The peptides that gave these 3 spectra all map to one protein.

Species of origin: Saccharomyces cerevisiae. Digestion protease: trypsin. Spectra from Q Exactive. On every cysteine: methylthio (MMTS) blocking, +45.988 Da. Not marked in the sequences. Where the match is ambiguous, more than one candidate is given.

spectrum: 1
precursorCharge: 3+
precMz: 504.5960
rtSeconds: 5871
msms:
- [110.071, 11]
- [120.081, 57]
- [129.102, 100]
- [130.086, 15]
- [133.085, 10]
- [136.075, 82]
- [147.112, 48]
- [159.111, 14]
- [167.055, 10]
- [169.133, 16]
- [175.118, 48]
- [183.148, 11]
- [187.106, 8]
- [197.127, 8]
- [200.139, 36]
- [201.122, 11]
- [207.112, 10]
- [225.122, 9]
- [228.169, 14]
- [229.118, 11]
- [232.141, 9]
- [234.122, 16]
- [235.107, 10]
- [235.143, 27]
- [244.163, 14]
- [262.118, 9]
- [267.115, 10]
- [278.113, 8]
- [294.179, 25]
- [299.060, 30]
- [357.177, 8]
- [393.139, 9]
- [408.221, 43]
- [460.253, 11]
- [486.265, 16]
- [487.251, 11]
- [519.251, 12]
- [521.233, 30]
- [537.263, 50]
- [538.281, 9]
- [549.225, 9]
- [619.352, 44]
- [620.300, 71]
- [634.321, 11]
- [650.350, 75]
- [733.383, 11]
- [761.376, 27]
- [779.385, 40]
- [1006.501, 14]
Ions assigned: imm(F) (120.081), y1-H2O (129.102), y1-NH3 (130.086), imm(Y) (136.075), y1 (147.112), internal-DI-CO (201.122), b2 (228.169), internal-DI (229.118), internal-NF-CO (234.122), internal-NF (262.118), internal-NY (278.113), y2 (294.179), internal-NYD (393.139), y3 (408.221), y4-H2O (519.251), internal-KNYD (521.233), y4 (537.263), b5 (620.300), y5 (650.350), b6 (733.383), y6-H2O (761.376), y6 (779.385)
Candidate: VKNYDIELENFK
Chance of being right: 99%

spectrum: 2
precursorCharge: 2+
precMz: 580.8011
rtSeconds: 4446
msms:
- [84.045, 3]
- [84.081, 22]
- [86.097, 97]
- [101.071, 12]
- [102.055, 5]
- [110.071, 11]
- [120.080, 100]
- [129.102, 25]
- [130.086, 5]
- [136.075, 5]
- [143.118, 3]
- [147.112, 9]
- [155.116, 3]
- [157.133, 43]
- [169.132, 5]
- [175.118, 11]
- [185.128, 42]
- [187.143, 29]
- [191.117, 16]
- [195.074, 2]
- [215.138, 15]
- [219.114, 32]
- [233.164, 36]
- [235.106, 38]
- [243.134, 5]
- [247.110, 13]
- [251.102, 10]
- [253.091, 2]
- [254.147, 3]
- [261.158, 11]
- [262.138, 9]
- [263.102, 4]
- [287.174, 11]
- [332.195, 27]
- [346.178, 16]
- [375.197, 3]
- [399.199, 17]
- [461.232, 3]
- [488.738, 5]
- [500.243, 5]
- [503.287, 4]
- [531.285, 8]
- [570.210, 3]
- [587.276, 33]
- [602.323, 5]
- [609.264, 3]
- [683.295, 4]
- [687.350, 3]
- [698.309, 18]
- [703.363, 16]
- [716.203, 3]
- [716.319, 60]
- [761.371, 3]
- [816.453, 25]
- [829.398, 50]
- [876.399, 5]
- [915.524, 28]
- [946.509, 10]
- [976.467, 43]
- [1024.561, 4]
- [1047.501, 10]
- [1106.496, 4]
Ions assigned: imm(E-H2O) (84.045), imm(K-NH3) (84.081), imm(L/I) (86.097), imm(E) (102.055), imm(H) (110.071), imm(F) (120.080), y1-H2O (129.102), y1-NH3 (130.086), y1 (147.112), a2 (157.133), b2 (185.128), internal-LE-CO (215.138), internal-FL-CO (233.164), internal-LE (243.134), internal-HD (253.091), internal-FL (261.158), y2 (262.138), b3 (332.195), y3 (399.199), y8++ (488.738), y4 (500.243), y5 (587.276), y6-H2O (698.309), y6 (716.319), y7 (829.398), y8 (976.467), y9 (1047.501)
Candidate: LAFLESTHDK
Chance of being right: 99%

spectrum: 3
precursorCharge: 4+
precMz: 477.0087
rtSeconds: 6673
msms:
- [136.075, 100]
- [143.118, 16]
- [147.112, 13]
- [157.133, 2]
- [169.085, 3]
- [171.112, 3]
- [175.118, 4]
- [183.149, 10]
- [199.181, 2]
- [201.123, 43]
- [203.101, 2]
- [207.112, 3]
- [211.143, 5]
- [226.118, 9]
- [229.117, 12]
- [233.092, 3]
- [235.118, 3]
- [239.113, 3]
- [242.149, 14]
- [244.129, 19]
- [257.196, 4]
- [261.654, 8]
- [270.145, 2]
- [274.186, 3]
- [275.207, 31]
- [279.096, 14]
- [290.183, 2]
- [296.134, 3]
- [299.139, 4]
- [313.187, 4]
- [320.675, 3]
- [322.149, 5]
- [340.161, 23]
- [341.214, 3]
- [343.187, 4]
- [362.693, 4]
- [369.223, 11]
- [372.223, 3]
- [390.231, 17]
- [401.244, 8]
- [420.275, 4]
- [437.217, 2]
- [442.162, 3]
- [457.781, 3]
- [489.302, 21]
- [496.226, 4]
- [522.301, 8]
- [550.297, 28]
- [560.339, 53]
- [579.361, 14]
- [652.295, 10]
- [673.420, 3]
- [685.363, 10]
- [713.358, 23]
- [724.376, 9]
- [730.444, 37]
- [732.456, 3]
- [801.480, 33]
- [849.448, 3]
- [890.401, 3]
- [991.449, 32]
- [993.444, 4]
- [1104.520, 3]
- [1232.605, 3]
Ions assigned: imm(Y) (136.075), internal-GI-CO (143.118), y1 (147.112), internal-GI (171.112), internal-PL-CO (183.149), internal-DI-CO (201.123), b2 (203.101), internal-PL (211.143), internal-DI (229.117), internal-HP (235.118), internal-TH (239.113), internal-IAG (242.149), internal-DK (244.129), y2-H2O (257.196), y2 (275.207), internal-YD (279.096), internal-AGIA (313.187), b3-H2O (322.149), b3 (340.161), internal-GIAV (341.214), y3-H2O (372.223), y3 (390.231), y8++ (401.244), b4 (437.217), internal-YYD (442.162), y9++ (457.781), y4 (489.302), b8++ (496.226), a5 (522.301), b5 (550.297), y5 (560.339), internal-PLYYD (652.295), y6 (673.420), a6 (685.363), b6 (713.358), y7 (730.444), y8 (801.480), b8 (991.449), b9 (1104.520), b11 (1232.605)
Candidate: TTHPLYYDIAGIAVDKK
Chance of being right: 99%

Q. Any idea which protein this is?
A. Alpha-1,2-mannosyltransferase MNN2 (MNN2, P38069).

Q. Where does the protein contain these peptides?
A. TTHPLYYDIAGIAVDKK (299-315), VKNYDIELENFK (534-545), LAFLESTHDK (583-592).

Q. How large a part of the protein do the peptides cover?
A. Residues covered: 39; residues in the protein: 597; coverage: 7%.